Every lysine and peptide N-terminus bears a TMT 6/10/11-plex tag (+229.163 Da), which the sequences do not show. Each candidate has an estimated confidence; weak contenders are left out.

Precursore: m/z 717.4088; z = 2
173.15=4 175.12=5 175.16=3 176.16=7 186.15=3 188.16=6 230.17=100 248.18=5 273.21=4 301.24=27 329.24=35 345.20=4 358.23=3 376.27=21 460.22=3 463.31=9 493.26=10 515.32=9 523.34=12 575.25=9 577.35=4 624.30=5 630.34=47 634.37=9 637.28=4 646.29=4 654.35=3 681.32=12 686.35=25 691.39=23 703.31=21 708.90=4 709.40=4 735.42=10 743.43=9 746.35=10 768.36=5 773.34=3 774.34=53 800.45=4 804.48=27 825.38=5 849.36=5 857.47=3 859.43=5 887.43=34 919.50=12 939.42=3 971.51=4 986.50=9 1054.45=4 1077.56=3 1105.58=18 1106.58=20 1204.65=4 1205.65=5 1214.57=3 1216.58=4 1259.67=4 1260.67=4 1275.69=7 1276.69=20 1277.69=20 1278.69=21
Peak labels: cleaved tag (230.17), b3 (630.34), b1 (329.24), y6 (804.48), a1 (301.24), y5 (691.39), y1 (376.27), y8 isotope (1106.58), y8 (1105.58), y7 (919.50), y2 (463.31), b2 (515.32), b4 (743.43), y4 (634.37), y3 (577.35), b7 (971.51), b5 (800.45), b6 (857.47)
Best candidate: VWDLGGNSK
P(correct): 99%
Modifications: only the fixed ones
Molecular formula: C59[13C]8H106N14[15N]2O18
Mass error: -3.5 ppm
Share of listed intensity explained: 49%
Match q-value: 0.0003
Precursor neutral mass: 1432.803 Da
Order not shown by the fragments: none

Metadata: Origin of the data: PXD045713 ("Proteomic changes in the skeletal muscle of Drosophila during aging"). The sample under study is from Drosophila melanogaster. The sample: run type: fraction series; strain: w1118; material: thorax (skeletal muscle), male; mixed conditions: age 1 week and 8 weeks; fraction: 4. Digest: trypsin. Mass spectrometer Orbitrap Fusion, fragmentation HCD.